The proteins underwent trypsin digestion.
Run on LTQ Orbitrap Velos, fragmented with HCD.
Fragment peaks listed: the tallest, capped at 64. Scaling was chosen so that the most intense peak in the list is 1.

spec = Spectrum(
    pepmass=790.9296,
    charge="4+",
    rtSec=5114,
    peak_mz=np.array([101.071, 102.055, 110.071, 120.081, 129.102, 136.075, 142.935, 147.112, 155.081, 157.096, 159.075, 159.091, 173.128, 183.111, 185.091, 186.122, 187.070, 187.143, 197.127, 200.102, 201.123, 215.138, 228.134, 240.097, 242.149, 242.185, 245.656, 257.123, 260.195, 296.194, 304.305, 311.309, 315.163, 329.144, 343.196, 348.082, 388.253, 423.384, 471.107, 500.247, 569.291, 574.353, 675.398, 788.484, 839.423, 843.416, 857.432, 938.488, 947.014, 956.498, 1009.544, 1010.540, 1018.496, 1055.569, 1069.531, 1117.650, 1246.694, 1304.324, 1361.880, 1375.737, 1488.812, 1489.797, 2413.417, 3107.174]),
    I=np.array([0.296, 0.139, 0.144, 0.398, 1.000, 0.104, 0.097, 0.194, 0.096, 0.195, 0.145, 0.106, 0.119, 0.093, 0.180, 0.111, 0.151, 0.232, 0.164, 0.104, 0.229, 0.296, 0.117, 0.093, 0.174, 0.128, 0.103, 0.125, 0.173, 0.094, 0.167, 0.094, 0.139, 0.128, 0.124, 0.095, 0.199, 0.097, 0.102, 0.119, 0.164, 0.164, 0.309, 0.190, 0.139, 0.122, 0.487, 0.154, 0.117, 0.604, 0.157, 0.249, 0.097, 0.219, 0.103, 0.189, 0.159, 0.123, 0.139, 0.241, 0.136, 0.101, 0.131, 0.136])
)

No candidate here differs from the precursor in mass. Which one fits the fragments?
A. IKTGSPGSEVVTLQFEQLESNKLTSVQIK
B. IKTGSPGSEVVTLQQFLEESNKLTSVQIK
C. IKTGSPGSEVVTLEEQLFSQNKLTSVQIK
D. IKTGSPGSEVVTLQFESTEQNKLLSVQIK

Result: B, IKTGSPGSEVVTLQQFLEESNKLTSVQIK. Matches (b and y ions) = 12 for A, 14 for B, 10 for C and 8 for D.

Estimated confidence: 0.99
Annotated peaks:
101.07: imm Q
102.06: imm E
120.08: imm F
129.10: y1-H2O+
147.11: y1+
242.19: b2+
260.20: y2+
315.16: internal SVQ
329.14: internal SPGS
343.20: internal TLQ
388.25: y3+
569.29: internal PGSEVV
574.35: y5+
675.40: y6+
788.48: y7+
839.42: b9-H2O+
857.43: b9+
938.49: b10-H2O+
956.50: b10+
1055.57: b11+
1117.65: y10+
1246.69: y11+
1375.74: y12+
1488.81: y13+
1489.80: y13+ iso1